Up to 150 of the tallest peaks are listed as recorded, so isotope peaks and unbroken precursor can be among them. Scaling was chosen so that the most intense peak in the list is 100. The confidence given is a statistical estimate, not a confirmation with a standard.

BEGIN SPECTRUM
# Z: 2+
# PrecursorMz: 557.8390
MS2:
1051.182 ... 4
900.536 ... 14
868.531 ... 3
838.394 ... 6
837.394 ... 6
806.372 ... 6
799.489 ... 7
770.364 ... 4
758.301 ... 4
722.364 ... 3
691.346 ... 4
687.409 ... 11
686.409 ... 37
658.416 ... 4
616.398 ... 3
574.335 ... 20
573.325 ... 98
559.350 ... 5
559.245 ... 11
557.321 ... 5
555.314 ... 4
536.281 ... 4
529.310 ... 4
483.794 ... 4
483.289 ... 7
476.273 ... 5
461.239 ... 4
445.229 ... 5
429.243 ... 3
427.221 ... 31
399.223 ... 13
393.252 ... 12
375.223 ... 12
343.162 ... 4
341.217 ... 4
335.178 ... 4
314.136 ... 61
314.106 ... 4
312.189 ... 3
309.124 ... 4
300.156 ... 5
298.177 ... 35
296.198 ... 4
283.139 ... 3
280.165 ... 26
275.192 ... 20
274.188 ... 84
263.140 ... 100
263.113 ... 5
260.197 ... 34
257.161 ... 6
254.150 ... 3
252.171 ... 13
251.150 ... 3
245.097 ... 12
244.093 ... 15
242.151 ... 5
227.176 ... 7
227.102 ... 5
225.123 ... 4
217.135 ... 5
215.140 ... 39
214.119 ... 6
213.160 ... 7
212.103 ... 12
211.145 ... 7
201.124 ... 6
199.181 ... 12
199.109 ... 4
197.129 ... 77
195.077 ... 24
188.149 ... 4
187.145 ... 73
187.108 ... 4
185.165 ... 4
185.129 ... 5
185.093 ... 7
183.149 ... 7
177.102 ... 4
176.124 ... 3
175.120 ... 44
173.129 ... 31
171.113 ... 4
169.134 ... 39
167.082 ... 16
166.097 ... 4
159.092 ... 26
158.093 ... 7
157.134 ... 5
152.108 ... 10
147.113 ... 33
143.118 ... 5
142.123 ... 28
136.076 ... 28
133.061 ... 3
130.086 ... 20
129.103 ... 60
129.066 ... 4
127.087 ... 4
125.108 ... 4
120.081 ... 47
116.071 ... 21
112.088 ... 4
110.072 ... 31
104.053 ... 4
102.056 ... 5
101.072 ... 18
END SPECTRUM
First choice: LTTILPTDLK
How sure: 0.99
Mods: none
Molecular formula: C51H91N11O16
Theoretical neutral mass: 1113.6645 Da
Error: -1.0 ppm
Backbone bonds with an ion: 8 of 9
From protein: Nitrate reductase [NADPH] (nit-3, P08619)
Residues: 124-133
Organism: Neurospora crassa
Neutral mass: 1113.663 Da
Peak identities: y1-H2O (129.103) | y1-NH3 (130.086) | y1 (147.113) | a2 (187.145) | a2 M+1 (188.149) | b2-H2O (197.129) | b2 (215.140) | y2 (260.197) | b3-H2O (298.177) | PTD internal (314.136) | y3 (375.223) | LPTD internal (427.221) | y4 (476.273) | y5-H2O (555.314) | y5 (573.325) | y6 (686.409) | y6 M+1 (687.409) | y7 (799.489) | y8 (900.536)

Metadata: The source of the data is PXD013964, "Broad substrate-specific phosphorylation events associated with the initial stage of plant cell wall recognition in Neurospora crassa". Organism(s): Neurospora crassa. Recorded for this sample: strain: FGSC 2489; genotype: wild type; medium: Vogel's salts, pre-grown on 2% sucrose; treatment: cellobiose; dose: 0.5%; time: 2 minute. Digestion was done with trypsin. Acquired on Q Exactive.